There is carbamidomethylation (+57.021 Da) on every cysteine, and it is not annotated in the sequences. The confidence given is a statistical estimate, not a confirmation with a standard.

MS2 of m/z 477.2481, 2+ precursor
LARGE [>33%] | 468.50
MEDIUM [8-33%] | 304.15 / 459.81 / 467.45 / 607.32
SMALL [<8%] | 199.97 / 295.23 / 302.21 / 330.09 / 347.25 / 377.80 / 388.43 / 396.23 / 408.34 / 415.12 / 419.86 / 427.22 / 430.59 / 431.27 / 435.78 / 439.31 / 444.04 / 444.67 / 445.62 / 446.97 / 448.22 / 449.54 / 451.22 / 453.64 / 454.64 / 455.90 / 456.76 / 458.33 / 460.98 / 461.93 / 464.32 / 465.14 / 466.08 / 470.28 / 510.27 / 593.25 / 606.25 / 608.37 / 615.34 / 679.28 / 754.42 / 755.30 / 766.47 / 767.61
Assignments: 295.23 [y2], 304.15 [y5++], 330.09 [b3-NH3], 347.25 [b3], 377.80 [y6++], 468.50 [prec-H2O++], 607.32 [y5], 608.37 [y5 iso1], 754.42 [y6]
Possible identities: {"QAFPNTNR[+6.0201]": "very high"}
Formula: C34[13C]6H62N14O13 | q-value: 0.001 | Source protein: Elongation factor 1-gamma (EEF1G, P26641) | Location: 182-189 | Taxon: Homo sapiens

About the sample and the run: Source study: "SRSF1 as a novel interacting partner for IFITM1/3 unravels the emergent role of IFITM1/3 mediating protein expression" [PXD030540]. Origin (species): Homo sapiens. Recorded for this sample: strain: SiHa; material: cell lysate streptavidin pull-down eluate; time: 24 h after transfection; extract: streptavidin affinity purification; silac mix: SBP-IFITM1 pull-down vs SBP-empty vector pull-down. Proteins were proteolysed with trypsin. These are CID spectra acquired on LTQ Orbitrap Elite. Low-resolution MS/MS; allow 0.5 m/z on fragment masses.